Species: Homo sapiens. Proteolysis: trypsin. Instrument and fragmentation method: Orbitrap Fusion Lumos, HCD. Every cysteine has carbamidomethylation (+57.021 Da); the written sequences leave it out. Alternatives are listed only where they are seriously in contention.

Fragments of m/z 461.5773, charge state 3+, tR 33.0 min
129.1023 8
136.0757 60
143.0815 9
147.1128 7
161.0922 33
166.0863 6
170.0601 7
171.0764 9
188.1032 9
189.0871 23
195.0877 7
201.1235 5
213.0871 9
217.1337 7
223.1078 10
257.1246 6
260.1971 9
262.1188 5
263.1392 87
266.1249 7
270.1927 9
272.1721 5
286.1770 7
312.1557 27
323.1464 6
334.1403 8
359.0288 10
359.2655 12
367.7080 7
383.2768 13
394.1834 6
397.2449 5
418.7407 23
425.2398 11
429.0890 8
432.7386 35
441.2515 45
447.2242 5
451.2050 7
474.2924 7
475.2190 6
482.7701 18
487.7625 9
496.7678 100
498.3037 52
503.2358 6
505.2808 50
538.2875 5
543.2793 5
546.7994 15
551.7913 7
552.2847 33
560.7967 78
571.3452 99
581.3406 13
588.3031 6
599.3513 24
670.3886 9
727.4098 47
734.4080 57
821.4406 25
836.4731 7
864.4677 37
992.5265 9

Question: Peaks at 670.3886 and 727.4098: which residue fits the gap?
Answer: The spacing comes out at 57.0212. That corresponds to glycine (G), residue mass 57.0215.

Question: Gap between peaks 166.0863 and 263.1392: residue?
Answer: The peaks are 97.0529 apart, matching proline (P) with residue mass 97.0528.

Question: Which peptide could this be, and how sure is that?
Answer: {"RLLDTAGHQQPF": 0.99}

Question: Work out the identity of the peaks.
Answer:
166.0863 y1+
195.0877 internal GH
257.1246 internal QQ
263.1392 y2+
266.1249 internal HQ
270.1927 b2+
323.1464 internal GHQ
383.2768 b3+
394.1834 internal HQQ
432.7386 b8++
451.2050 internal GHQQ
487.7625 b9-H2O++
496.7678 b9++
498.3037 b4+
551.7913 b10-H2O++
552.2847 b10-NH3++
560.7967 b10++
581.3406 b5-H2O+
599.3513 b5+
670.3886 b6+
727.4098 b7+
836.4731 a8+
864.4677 b8+
992.5265 b9+

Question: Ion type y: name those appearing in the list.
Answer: y1 and y2.

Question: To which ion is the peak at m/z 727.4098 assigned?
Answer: The signal at m/z 727.4098 corresponds to b7+, namely the first 7 residues (RLLDTAG), charge 1+.

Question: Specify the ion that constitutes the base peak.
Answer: Identity of m/z 496.7678: b9++ - the first 9 residues (RLLDTAGHQ), charge 2+.

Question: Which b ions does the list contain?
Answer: b2, b3, b4, b5, b6, b7, b8, b9 and b10.